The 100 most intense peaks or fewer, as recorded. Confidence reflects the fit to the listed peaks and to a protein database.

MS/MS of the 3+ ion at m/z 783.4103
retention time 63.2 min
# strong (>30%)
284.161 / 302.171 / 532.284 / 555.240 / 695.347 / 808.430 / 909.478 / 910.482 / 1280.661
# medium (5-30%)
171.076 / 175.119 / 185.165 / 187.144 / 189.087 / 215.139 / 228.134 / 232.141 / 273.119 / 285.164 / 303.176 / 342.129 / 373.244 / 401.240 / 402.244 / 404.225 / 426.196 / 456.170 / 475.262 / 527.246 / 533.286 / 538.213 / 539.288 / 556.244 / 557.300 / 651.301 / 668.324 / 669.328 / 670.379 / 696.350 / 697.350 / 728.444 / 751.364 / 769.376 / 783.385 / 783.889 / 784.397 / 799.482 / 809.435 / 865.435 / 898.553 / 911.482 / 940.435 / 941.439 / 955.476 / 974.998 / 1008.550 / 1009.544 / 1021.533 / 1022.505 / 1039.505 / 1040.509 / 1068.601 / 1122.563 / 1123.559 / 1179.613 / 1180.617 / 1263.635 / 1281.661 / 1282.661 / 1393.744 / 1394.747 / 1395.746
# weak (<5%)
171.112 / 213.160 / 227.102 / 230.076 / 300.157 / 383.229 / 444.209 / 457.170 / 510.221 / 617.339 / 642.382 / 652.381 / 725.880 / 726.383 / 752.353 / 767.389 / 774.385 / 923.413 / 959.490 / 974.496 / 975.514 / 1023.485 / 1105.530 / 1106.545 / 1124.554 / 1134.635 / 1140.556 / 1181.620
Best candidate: STIVPEDNVITGNVTLYGATAGR
Confidence: confident
PTMs: none | Elemental formula: C101H166N28O36 | Monoisotopic mass: 2347.2020 Da | Cleavages seen: 15 of 22 | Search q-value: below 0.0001 | Precursor neutral mass: 2347.209 Da | Order taken from the database: S1-T2, P5-V9, G12-N13, T20-A21
What each peak is: b2-H2O 171.076 | y1 175.119 | int. IV-CO 185.165 | int. TI-CO 187.144 | b2 189.087 | int. IV 213.160 | int. TI 215.139 | int. PE 227.102 | int. DN 230.076 | y2 232.141 | int. TGN 273.119 | b3-H2O 284.161 | b3-H2O isotope 285.164 | b3 302.171 | b3 isotope 303.176 | int. PED 342.129 | a4 373.244 | b4-H2O 383.229 | b4 401.240 | b4 isotope 402.244 | y4 404.225 | int. PEDN 456.170 | int. PEDN isotope 457.170 | y5 475.262 | y6 532.284 | y6 isotope 533.286 | int. PEDNV 555.240 | int. PEDNV isotope 556.244 | int. PEDNVI 668.324 | int. PEDNVI isotope 669.328 | y7 695.347 | y7 isotope 696.350 | y7 2nd isotope 697.350 | y8 808.430 | y8 isotope 809.435 | y9 909.478 | y9 isotope 910.482 | y9 2nd isotope 911.482 | b9 955.476 | y19++ 974.496 | y19++ isotope 974.998 | y10 1008.550 | y10 isotope 1009.544 | y12 1179.613 | y12 isotope 1180.617 | y12 2nd isotope 1181.620 | y13-NH3 1263.635 | y13 1280.661 | y13 isotope 1281.661 | y13 2nd isotope 1282.661 | y14 1393.744 | y14 isotope 1394.747 | y14 2nd isotope 1395.746

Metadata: Sample species: Maribacter sp. MAR_2009_72. Sample details: strain: MAR_2009_72 (DSM 29384); material: cells; medium: HaHa_100V with 0.3 g/L casamino acids; treatment: galactose; dose: 2 g/L; time: harvest at OD600 0.25. Cleaved with trypsin. The peptide ions were fragmented by HCD; the mass spectrometer was Q Exactive HF.